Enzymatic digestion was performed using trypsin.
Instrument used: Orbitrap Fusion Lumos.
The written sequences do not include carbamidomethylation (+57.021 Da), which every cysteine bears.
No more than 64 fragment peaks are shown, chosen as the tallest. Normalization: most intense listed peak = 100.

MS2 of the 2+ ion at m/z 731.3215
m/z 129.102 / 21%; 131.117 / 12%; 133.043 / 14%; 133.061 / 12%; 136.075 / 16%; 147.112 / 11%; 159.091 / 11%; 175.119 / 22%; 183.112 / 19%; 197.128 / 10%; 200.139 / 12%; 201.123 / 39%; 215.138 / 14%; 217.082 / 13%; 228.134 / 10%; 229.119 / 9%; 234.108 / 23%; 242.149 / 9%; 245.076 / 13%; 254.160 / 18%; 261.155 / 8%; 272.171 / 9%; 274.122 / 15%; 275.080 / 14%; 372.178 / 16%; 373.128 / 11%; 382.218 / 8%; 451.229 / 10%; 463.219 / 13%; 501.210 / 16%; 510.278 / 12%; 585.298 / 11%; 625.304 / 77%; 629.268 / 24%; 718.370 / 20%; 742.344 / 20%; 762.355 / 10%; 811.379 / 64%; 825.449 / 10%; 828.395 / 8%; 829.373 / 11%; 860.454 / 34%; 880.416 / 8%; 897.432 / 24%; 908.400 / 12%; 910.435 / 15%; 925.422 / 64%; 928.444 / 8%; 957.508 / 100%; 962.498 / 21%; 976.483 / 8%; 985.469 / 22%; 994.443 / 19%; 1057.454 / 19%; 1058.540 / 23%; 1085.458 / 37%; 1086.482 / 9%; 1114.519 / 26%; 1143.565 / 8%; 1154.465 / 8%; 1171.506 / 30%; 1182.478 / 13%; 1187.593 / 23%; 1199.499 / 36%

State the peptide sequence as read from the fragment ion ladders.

Precursor neutral mass is 1460.628 Da (m/z 731.3215, charge state 2+).

b ions, from the N-terminus, starting at a proton (1.007):
b2 254.160: +253.153 = maybe P + R; order not shown
b3 382.218: +128.058 = Q
b4 510.278: +128.060 = Q
b5 625.304: +115.026 = D
b6 811.379: +186.075 = W
b7 925.422: +114.043 = N
b8 1085.458: +160.036 = C(+57.02)
b9 1199.499: +114.041 = N
Step from the final b ion to the whole peptide (MH+ - H2O): 244.13 = maybe F + P, or L/I + M; order not shown

Result: [253.153]QQDWNCN[244.13], incomplete where a mass is shown.

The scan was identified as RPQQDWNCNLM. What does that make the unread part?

RP weighs 253.154, for the gap of 253.153.
LM weighs 244.125, for the gap of 244.13.
The peptide's calculated mass is 1460.629 Da.

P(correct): 99%
Annotated peaks: 254.160 is b(2)+; 382.218 is b(3)+; 510.278 is b(4)+; 625.304 is b(5)+; 811.379 is b(6)+; 925.422 is b(7)+; 463.219 is b(7)++; 1085.458 is b(8)+; 1199.499 is b(9)+; 908.400 is b(7)-NH3+; 1182.478 is b(9)-NH3+; 897.432 is a(7)+; 1171.506 is a(9)+; 133.043 is imm(C(cam)); 159.091 is imm(W)